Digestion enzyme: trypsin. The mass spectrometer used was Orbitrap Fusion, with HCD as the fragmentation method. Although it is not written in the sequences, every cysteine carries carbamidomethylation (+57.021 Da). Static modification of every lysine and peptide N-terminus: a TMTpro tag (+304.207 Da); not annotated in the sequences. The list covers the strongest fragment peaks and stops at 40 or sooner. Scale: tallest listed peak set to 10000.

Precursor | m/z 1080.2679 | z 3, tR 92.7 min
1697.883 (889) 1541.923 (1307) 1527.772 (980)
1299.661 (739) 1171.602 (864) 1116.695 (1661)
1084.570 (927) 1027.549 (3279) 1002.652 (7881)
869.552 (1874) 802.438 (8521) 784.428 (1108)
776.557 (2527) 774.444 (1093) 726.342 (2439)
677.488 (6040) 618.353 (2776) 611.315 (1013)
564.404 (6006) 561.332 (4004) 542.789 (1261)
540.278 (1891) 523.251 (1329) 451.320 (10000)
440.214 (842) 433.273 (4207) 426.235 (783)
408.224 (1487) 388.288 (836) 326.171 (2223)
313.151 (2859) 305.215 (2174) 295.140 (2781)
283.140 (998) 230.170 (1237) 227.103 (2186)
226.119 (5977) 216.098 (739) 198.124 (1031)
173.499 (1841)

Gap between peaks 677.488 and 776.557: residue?
The gap equals 99.069 and corresponds to valine (V), which has a residue mass of 99.068.

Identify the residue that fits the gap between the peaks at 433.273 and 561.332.
The gap comes to 128.059. The residue that fits is glutamine (Q), residue mass 128.059.

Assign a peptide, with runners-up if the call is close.
  QQGPSPQGSQLDVAPQSLNPEVLLK: 0.99

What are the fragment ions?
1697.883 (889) [b14] 1541.923 (1307) [y11] 1527.772 (980) [b12]
1299.661 (739) [b10] 1171.602 (864) [b9] 1116.695 (1661) [y7]
1084.570 (927) [b8] 1027.549 (3279) [b7] 1002.652 (7881) [y6]
869.552 (1874) [?] 802.438 (8521) [b5] 784.428 (1108) [b5-H2O]
776.557 (2527) [y4] 774.444 (1093) [a5] 726.342 (2439) [?]
677.488 (6040) [y3] 618.353 (2776) [b3] 611.315 (1013) [int PQGSQL]
564.404 (6006) [y2] 561.332 (4004) [b2] 542.789 (1261) [?]
540.278 (1891) [int PQSLN] 523.251 (1329) [?] 451.320 (10000) [y1]
440.214 (842) [int NPEV] 433.273 (4207) [b1] 426.235 (783) [int PQSL]
408.224 (1487) [?] 388.288 (836) [?] 326.171 (2223) [int PEV]
313.151 (2859) [int SPQ] 305.215 (2174) [tag ion] 295.140 (2781) [int SPQ-H2O]
283.140 (998) [int QGP] 230.170 (1237) [?] 227.103 (2186) [int PE]
226.119 (5977) [int PQ] 216.098 (739) [int SQ] 198.124 (1031) [int PQ-CO]
173.499 (1841) [?]

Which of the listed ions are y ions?
y1, y2, y3, y4, y6, y7 and y11.

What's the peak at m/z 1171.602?
m/z 1171.602 is due to b9, that is, the first 9 residues (QQGPSPQGS), charge 1+.

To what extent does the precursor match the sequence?
m/z (calc) = 1080.2691; error = -1.1 ppm.